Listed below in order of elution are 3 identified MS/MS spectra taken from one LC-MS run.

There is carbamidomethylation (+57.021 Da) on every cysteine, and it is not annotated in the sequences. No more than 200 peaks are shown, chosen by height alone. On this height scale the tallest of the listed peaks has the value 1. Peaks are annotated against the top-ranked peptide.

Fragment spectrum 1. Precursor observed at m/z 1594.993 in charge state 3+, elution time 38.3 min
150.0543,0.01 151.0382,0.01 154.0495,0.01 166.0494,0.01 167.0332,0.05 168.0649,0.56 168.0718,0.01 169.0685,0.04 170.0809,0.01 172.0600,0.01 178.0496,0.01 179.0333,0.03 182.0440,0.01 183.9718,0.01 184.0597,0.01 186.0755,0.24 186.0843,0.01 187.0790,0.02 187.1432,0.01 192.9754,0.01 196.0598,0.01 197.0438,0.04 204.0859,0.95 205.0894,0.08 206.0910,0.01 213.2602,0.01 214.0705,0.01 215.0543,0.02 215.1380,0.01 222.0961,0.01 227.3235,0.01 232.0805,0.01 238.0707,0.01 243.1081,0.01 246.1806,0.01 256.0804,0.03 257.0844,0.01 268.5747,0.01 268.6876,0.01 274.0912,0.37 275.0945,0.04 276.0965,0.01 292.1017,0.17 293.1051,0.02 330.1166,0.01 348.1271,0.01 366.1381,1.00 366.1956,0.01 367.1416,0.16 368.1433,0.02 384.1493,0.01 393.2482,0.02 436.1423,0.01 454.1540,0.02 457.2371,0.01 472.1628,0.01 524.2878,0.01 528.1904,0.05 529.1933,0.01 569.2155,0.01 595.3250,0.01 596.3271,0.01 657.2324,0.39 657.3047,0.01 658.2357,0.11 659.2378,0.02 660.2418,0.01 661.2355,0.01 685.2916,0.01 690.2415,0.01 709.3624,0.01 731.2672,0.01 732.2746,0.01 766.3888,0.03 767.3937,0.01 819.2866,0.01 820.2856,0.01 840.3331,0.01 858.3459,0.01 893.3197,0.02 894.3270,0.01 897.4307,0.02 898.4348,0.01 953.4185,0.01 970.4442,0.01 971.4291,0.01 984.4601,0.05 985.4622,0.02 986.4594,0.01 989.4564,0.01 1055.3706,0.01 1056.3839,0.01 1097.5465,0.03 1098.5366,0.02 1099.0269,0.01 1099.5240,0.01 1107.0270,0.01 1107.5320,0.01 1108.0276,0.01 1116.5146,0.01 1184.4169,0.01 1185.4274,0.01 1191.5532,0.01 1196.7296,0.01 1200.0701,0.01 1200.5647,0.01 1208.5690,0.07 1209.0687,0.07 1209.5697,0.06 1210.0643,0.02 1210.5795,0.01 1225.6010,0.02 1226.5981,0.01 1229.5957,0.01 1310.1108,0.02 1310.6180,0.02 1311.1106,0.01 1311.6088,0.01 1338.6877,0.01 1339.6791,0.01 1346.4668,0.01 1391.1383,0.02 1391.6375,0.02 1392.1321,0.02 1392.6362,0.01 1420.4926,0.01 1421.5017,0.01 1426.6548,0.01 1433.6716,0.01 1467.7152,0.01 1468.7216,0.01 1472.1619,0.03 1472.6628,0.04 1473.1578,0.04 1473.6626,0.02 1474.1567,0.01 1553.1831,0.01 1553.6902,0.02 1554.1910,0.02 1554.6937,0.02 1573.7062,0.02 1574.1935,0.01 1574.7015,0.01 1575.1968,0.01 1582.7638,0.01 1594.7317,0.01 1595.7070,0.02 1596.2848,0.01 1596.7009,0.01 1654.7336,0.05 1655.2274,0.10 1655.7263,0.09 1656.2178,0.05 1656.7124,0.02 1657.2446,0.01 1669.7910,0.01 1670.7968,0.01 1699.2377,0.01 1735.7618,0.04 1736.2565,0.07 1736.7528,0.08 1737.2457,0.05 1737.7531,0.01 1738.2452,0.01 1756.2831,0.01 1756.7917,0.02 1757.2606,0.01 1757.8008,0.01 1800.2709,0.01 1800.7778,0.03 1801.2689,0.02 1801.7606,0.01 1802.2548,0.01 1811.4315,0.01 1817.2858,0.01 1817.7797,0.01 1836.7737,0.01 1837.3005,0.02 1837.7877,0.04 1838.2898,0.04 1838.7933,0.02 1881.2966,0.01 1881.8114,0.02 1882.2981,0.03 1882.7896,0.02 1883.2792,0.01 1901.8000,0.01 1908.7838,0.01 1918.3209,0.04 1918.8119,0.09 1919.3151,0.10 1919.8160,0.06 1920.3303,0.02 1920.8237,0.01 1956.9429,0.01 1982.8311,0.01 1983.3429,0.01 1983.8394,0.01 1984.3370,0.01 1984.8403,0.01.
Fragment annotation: 246.1806 is y2 | 393.2482 is y3 | 524.2878 is y4 | 766.3888 is y7 | 897.4307 is y8 | 984.4601 is y9 | 1097.5465 is y10 | 1225.6010 is y11 | 1208.5690 is y11-NH3 | 168.0649 is ox HexNAc-2H2O | 186.0755 is ox HexNAc-H2O | 204.0859 is ox HexNAc | 274.0912 is ox NeuAc-H2O | 292.1017 is ox NeuAc | 366.1381 is ox HexHexNAc | 528.1904 is ox Hex2HexNAc | 657.2324 is ox HexHexNAcNeuAc | 1310.1108 is Y2²⁺ | 1391.1383 is Y3²⁺ | 1472.1619 is Y4²⁺ | 1553.1831 is Y5²⁺ | 243.1081 is internal NQ | 169.0685 is ox HexNAc-2H2O M+1 | 187.0790 is ox HexNAc-H2O M+1 | 205.0894 is ox HexNAc M+1 | 206.0910 is ox HexNAc M+2 | 275.0945 is ox NeuAc-H2O M+1 | 276.0965 is ox NeuAc-H2O M+2 | 293.1051 is ox NeuAc M+1 | 367.1416 is ox HexHexNAc M+1 | 368.1433 is ox HexHexNAc M+2 | 529.1933 is ox Hex2HexNAc M+1 | 658.2357 is ox HexHexNAcNeuAc M+1 | 659.2378 is ox HexHexNAcNeuAc M+2 | 660.2418 is ox HexHexNAcNeuAc M+3 | 767.3937 is y7 M+1 | 898.4348 is y8 M+1 | 985.4622 is y9 M+1 | 986.4594 is y9 M+2 | 1209.5697 is y11-NH3 M+1 | 1210.5795 is y11-NH3 M+2 | 1226.5981 is y11 M+1 | 1310.6180 is Y2²⁺ M+1 | 1311.1106 is Y2²⁺ M+2 | 1311.6088 is Y2²⁺ M+3 | 1391.6375 is Y3²⁺ M+1 | 1392.1321 is Y3²⁺ M+2 | 1392.6362 is Y3²⁺ M+3 | 1472.6628 is Y4²⁺ M+1 | 1473.1578 is Y4²⁺ M+2 | 1473.6626 is Y4²⁺ M+3 | 1553.6902 is Y5²⁺ M+1 | 1554.1910 is Y5²⁺ M+2 | 1554.6937 is Y5²⁺ M+3
Suggested sequence: TLN[Glycan:HexNAc5Hex6NeuAc2]QSSDELQLSMGNAMFVK (good, 90%)
Modifications: an N-glycan of composition HexNAc5Hex6NeuAc2 on N3
Calculated monoisotopic mass: 4781.9550 Da
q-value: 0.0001
Neutral mass: 4781.957 Da

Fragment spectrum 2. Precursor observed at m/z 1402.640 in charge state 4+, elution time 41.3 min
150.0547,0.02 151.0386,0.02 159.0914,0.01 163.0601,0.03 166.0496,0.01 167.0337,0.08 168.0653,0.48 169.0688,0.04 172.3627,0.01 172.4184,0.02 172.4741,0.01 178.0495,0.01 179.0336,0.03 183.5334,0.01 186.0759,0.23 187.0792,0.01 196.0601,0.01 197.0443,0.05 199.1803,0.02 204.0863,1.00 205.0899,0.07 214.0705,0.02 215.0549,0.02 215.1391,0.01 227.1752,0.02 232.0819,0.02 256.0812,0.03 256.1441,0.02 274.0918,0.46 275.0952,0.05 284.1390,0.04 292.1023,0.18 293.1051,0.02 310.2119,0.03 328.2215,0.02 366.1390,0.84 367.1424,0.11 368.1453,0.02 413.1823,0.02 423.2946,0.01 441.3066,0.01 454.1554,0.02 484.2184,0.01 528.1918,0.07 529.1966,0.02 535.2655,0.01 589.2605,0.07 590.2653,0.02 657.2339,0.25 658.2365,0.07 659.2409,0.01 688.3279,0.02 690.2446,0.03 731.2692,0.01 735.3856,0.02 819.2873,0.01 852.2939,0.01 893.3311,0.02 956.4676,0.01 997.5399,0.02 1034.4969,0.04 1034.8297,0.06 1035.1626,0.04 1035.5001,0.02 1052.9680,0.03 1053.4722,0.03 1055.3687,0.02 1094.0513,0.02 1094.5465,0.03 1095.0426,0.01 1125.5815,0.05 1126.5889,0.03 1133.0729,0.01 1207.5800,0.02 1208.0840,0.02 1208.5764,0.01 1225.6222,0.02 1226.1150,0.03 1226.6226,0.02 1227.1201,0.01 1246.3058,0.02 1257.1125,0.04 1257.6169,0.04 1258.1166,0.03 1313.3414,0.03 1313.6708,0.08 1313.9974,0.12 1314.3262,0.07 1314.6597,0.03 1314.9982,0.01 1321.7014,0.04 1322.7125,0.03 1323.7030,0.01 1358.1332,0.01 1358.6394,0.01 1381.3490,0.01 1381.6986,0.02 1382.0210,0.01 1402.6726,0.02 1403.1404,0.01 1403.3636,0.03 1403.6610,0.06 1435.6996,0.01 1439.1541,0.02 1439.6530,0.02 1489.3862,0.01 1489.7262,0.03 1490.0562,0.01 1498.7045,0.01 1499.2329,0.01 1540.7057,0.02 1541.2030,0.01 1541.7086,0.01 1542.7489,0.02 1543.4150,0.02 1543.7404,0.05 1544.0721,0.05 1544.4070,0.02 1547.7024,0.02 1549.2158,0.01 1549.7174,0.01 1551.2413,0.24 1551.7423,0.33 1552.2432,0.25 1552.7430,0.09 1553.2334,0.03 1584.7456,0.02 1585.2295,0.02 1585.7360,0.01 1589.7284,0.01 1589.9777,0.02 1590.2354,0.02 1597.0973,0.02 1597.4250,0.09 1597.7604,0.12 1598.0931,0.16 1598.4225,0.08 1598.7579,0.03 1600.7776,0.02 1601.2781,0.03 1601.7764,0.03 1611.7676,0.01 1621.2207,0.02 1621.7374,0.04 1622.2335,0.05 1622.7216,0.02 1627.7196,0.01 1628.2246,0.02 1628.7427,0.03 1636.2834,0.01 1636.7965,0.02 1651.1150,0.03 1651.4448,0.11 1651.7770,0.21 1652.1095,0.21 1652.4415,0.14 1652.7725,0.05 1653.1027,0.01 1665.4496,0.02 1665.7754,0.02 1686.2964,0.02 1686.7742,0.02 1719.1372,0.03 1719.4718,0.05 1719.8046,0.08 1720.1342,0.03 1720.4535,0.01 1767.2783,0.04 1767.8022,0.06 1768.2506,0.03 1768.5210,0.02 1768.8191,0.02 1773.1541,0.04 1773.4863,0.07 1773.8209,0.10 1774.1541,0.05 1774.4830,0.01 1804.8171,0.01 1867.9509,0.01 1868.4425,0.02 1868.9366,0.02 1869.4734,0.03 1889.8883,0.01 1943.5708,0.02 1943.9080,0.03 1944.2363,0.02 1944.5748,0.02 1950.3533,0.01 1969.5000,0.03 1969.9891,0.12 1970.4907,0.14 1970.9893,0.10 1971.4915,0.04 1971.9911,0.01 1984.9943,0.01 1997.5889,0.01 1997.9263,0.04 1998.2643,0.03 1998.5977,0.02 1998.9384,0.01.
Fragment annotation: 535.2655 is y4 | 735.3856 is y6 | 1125.5815 is y10 | 1321.7014 is y12 | 1225.6222 is y22²⁺ | 227.1752 is b2 | 328.2215 is b3 | 441.3066 is b4 | 310.2119 is b3-H2O | 423.2946 is b4-H2O | 199.1803 is a2 | 168.0653 is ox HexNAc-2H2O | 186.0759 is ox HexNAc-H2O | 204.0863 is ox HexNAc | 274.0918 is ox NeuAc-H2O | 292.1023 is ox NeuAc | 366.1390 is ox HexHexNAc | 528.1918 is ox Hex2HexNAc | 657.2339 is ox HexHexNAcNeuAc | 1867.9509 is Y0²⁺ | 1969.5000 is Y1²⁺ | 215.1391 is internal IT | 169.0688 is ox HexNAc-2H2O M+1 | 187.0792 is ox HexNAc-H2O M+1 | 205.0899 is ox HexNAc M+1 | 275.0952 is ox NeuAc-H2O M+1 | 293.1051 is ox NeuAc M+1 | 367.1424 is ox HexHexNAc M+1 | 368.1453 is ox HexHexNAc M+2 | 529.1966 is ox Hex2HexNAc M+1 | 658.2365 is ox HexHexNAcNeuAc M+1 | 659.2409 is ox HexHexNAcNeuAc M+2 | 1126.5889 is y10 M+1 | 1226.1150 is y22²⁺ M+1 | 1226.6226 is y22²⁺ M+2 | 1227.1201 is y22²⁺ M+3 | 1322.7125 is y12 M+1 | 1868.4425 is Y0²⁺ M+1 | 1868.9366 is Y0²⁺ M+2 | 1969.9891 is Y1²⁺ M+1 | 1970.4907 is Y1²⁺ M+2 | 1970.9893 is Y1²⁺ M+3
Suggested sequence: IITILEEEMN[Glycan:HexNAc3Hex6NeuAc1]VSVCGLYTYGKPVPGHVTVSICR (good, 90%)
Modifications: an N-glycan of composition HexNAc3Hex6NeuAc1 on N10
Calculated monoisotopic mass: 5606.5386 Da
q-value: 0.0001
Neutral mass: 5606.531 Da

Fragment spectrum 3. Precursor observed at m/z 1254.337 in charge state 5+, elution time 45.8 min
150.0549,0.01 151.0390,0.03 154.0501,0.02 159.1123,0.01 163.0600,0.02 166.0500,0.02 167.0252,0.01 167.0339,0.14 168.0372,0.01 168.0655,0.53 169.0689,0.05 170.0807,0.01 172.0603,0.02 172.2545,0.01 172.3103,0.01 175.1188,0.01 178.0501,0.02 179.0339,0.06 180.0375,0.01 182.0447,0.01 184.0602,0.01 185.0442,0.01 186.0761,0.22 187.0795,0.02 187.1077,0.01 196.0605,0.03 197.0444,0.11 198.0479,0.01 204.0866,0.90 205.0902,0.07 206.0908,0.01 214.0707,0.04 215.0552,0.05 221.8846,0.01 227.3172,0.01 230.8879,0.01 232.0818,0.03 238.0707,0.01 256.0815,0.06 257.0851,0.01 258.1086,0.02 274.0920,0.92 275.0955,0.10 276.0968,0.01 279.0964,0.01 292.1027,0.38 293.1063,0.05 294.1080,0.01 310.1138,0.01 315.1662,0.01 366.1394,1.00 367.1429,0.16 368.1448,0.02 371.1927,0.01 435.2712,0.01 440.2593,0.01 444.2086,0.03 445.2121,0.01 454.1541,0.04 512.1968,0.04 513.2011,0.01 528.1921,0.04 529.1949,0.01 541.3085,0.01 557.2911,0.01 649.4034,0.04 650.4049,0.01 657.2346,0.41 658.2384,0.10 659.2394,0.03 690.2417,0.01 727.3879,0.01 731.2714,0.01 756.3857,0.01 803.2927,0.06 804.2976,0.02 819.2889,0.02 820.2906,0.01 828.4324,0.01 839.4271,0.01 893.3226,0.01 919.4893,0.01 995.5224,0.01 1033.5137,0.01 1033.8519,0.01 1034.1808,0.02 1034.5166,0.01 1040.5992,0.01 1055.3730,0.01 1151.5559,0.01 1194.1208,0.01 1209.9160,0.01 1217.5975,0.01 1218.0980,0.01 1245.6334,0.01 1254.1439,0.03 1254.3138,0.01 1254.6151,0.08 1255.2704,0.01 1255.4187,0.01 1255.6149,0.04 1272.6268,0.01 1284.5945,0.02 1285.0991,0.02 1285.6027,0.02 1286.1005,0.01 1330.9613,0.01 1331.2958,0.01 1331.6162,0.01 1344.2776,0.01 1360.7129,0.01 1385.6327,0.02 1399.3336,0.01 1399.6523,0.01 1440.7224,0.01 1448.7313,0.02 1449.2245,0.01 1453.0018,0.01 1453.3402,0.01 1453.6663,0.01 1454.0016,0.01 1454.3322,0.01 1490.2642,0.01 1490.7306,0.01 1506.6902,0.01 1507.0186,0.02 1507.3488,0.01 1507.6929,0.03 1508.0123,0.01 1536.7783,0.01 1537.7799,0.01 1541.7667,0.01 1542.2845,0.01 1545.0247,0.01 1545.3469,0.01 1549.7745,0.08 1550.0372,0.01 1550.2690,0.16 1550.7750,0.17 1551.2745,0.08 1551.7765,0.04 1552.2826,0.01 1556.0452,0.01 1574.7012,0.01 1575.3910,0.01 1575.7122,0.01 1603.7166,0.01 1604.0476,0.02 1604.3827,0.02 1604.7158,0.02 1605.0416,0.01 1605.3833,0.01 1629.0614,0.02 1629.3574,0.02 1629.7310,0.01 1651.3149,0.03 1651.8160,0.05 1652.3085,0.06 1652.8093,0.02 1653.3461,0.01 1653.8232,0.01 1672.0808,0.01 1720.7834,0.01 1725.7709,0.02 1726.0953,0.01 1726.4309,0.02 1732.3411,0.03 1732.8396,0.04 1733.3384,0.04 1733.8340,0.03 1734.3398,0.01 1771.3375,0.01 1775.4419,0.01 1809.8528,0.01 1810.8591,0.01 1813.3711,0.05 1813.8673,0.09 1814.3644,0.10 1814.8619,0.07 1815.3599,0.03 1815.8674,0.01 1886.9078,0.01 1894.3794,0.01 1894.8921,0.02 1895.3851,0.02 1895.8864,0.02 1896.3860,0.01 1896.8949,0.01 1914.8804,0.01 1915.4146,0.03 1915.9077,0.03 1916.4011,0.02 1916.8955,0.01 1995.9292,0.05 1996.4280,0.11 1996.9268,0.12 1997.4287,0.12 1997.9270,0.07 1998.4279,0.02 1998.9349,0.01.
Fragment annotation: 435.2712 is y3 | 649.4034 is y5 | 315.1662 is b3 | 444.2086 is b4 | 557.2911 is b5 | 159.1123 is a2 | 168.0655 is ox HexNAc-2H2O | 186.0761 is ox HexNAc-H2O | 204.0866 is ox HexNAc | 274.0920 is ox NeuAc-H2O | 292.1027 is ox NeuAc | 366.1394 is ox HexHexNAc | 512.1968 is ox HexHexNAcFuc | 528.1921 is ox Hex2HexNAc | 657.2346 is ox HexHexNAcNeuAc | 1033.5137 is Y1³⁺ | 1549.7745 is Y1²⁺ | 1651.3149 is Y2²⁺ | 1732.3411 is Y3²⁺ | 1813.3711 is Y4²⁺ | 258.1086 is internal QE | 371.1927 is internal QEI | 169.0689 is ox HexNAc-2H2O M+1 | 187.0795 is ox HexNAc-H2O M+1 | 205.0902 is ox HexNAc M+1 | 275.0955 is ox NeuAc-H2O M+1 | 276.0968 is ox NeuAc-H2O M+2 | 293.1063 is ox NeuAc M+1 | 294.1080 is ox NeuAc M+2 | 367.1429 is ox HexHexNAc M+1 | 368.1448 is ox HexHexNAc M+2 | 445.2121 is b4 M+1 | 513.2011 is ox HexHexNAcFuc M+1 | 529.1949 is ox Hex2HexNAc M+1 | 650.4049 is y5 M+1 | 658.2384 is ox HexHexNAcNeuAc M+1 | 659.2394 is ox HexHexNAcNeuAc M+2 | 1033.8519 is Y1³⁺ M+1 | 1034.1808 is Y1³⁺ M+2 | 1034.5166 is Y1³⁺ M+3 | 1550.2690 is Y1²⁺ M+1 | 1550.7750 is Y1²⁺ M+2 | 1551.2745 is Y1²⁺ M+3 | 1651.8160 is Y2²⁺ M+1 | 1652.3085 is Y2²⁺ M+2 | 1652.8093 is Y2²⁺ M+3 | 1732.8396 is Y3²⁺ M+1 | 1733.3384 is Y3²⁺ M+2 | 1733.8340 is Y3²⁺ M+3 | 1813.8673 is Y4²⁺ M+1 | 1814.3644 is Y4²⁺ M+2 | 1814.8619 is Y4²⁺ M+3
Suggested sequence: SVQEIQATFFYFTPN[Glycan:HexNAc6Hex7Fuc1NeuAc3]KTEDTIFLR (good, 90%)
Modifications: an N-glycan of composition HexNAc6Hex7Fuc1NeuAc3 on N15
Calculated monoisotopic mass: 6266.6392 Da
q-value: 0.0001
Neutral mass: 6266.649 Da

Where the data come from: The proteins underwent trypsin digestion. Fragmented by HCD.